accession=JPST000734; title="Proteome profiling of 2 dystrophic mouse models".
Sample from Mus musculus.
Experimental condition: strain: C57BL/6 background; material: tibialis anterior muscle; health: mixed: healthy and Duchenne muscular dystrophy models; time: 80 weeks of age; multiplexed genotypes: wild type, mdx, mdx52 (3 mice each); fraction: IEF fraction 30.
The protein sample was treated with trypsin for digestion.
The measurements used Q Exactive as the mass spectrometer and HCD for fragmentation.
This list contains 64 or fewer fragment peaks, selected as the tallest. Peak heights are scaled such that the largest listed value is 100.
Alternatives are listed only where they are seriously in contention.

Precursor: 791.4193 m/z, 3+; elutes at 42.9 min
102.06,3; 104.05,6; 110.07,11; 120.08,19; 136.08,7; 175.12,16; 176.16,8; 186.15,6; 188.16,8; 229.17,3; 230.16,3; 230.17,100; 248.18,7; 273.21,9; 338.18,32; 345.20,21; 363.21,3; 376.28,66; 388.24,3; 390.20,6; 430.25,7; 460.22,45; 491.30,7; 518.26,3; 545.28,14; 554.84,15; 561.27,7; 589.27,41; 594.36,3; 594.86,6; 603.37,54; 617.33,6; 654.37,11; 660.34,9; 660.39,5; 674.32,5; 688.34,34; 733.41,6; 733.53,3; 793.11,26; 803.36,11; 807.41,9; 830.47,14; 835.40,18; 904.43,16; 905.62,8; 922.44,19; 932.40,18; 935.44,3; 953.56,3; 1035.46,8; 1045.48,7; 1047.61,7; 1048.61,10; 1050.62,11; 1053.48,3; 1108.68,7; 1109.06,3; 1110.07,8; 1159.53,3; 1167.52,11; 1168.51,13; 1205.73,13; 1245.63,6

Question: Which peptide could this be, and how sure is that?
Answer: [+229.1629]-DDQ[+0.9840]VFSMNPPK[+229.1629]YDK[+229.1629] 99%

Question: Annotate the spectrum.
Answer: 230.17 is intact tag, 376.28 is y1, 603.37 is y6^2, 460.22 is b2, 589.27 is b3, 688.34 is b4, 345.20 is b1, 922.44 is b6, 120.08 is Imm-F, 835.40 is b5, 904.43 is b6-H2O, 554.84 is y5^2, 830.47 is int(PPK[+229.1629]YD), 1205.73 is y6, 654.37 is y3, 1167.52 is b8, 660.34 is a4, 807.41 is a5, 1035.46 is b7-H2O, 1108.68 is y5, 561.27 is a3, 491.30 is y2, 136.08 is Imm-Y, 733.41 is int(PK[+229.1629]YD), 104.05 is Imm-M, 660.39 is y7^2, 594.36 is y6-H2O^2, 1053.48 is b7

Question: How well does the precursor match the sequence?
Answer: A theoretical m/z of 791.4186 puts the error at +0.9 ppm.